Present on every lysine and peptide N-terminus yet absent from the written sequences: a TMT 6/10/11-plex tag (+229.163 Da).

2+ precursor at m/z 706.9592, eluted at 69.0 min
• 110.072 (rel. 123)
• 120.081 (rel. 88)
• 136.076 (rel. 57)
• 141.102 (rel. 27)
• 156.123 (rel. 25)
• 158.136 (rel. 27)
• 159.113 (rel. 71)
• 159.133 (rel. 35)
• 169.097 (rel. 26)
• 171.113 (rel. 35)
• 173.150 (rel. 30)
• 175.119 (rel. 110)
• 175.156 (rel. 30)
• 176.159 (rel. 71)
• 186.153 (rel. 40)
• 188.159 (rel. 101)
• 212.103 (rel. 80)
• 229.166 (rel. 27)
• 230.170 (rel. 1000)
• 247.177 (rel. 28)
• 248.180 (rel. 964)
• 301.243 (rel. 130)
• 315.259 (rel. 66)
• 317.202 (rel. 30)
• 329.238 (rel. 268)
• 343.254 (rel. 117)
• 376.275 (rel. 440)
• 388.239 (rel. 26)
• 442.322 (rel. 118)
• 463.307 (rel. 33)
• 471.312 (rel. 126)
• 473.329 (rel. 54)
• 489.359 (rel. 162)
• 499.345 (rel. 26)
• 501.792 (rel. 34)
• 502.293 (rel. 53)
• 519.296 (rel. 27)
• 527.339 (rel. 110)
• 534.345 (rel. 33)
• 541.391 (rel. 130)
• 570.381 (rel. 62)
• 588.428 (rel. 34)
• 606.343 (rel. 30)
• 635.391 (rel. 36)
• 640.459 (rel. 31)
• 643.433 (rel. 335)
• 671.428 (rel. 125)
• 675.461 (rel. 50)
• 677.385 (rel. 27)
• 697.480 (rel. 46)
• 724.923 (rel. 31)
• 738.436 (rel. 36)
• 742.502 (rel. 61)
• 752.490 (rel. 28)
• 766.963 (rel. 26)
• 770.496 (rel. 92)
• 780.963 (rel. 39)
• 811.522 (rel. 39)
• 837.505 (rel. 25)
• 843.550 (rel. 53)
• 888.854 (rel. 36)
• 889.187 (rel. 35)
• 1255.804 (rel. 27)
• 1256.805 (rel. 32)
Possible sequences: {"LQVTVPGIK": "99%"}
Modifications: only the fixed ones
Formula: C60[13C]8H119N13[15N]2O16
Calculated mass: 1411.9168 Da
Intensity explained: 42%
Measured neutral mass: 1411.904 Da
Annotated peaks: 230.170 [whole tag] | 315.259 [a1] | 343.254 [b1] | 376.275 [y1] | 471.312 [b2] | 489.359 [y2] | 570.381 [b3] | 643.433 [y4] | 671.428 [b4] | 742.502 [y5] | 752.490 [b5-H2O] | 770.496 [b5] | 843.550 [y6]

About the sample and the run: The sample comes from Equus caballus. Snap-frozen gluteal muscle in RIPA buffer; FASP trypsin digest; C18 desalting; TMT10 labelling, pooled; OFFGEL fractionation into 12 fractions; EASY-nLC 1200 C18 nano-LC; Q Exactive HF-X, top 20 HCD. The sample: strain: Warmblood; material: gluteus medius muscle; mixed groups: myofibrillar myopathy and control horses in one TMT10 set; extract: RIPA buffer protein extract, tryptic peptides. Proteins were subjected to digestion with trypsin.